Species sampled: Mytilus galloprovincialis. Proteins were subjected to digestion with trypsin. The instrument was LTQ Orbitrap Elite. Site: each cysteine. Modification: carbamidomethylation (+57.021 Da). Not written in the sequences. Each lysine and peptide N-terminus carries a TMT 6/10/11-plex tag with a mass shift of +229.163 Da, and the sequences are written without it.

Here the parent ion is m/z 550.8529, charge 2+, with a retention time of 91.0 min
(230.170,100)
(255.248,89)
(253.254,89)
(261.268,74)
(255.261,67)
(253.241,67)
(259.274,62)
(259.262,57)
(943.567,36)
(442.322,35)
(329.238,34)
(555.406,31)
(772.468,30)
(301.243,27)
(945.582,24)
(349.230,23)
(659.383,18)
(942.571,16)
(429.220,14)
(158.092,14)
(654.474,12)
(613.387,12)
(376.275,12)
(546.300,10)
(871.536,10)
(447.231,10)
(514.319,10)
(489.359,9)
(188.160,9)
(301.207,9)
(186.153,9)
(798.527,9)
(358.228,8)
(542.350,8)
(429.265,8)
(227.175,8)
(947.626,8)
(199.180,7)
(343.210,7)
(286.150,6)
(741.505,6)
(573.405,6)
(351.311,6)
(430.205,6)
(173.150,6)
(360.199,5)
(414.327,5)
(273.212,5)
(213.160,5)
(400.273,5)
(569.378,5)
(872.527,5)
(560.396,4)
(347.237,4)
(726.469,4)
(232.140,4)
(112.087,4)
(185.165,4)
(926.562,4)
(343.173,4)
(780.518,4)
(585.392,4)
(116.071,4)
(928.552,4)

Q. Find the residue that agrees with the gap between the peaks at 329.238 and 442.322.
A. The interval measures 113.084 and matches leucine or isoleucine (L/I), residue mass 113.084.

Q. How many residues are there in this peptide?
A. A total of 9 residues.

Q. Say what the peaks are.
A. 232.140 [y2 +GR] | 360.199 [y4 +GA] | 447.231 [y5 +S] | 546.300 [y6 +V] | 659.383 [y7 +I] | 772.468 [y8 +I] | 329.238 [b1 +V] | 442.322 [b2 +I] | 555.406 [b3 +I] | 654.474 [b4 +V] | 741.505 [b5 +S] | 798.527 [b6 +G] | 158.092 [y1-NH3] | 286.150 [y3-NH3] | 343.173 [y4-NH3] | 429.220 [y5-H2O] | 430.205 [y5-NH3] | 780.518 [b6-H2O] | 301.243 [a1] | 414.327 [a2] | 112.087 [R-NH3 immonium] | 230.170 [cleaved tag]

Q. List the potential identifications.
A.
  VIIVSGAGR - 99%

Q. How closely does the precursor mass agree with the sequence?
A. theoretical_mz=550.8531; error=-0.4 ppm.

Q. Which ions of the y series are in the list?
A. y2, y4, y5, y6, y7 and y8.

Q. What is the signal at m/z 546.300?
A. m/z: 546.300 | Ion: y6 | Description: the last 6 residues (VSGAGR), charge 1+

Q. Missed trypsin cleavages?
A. No.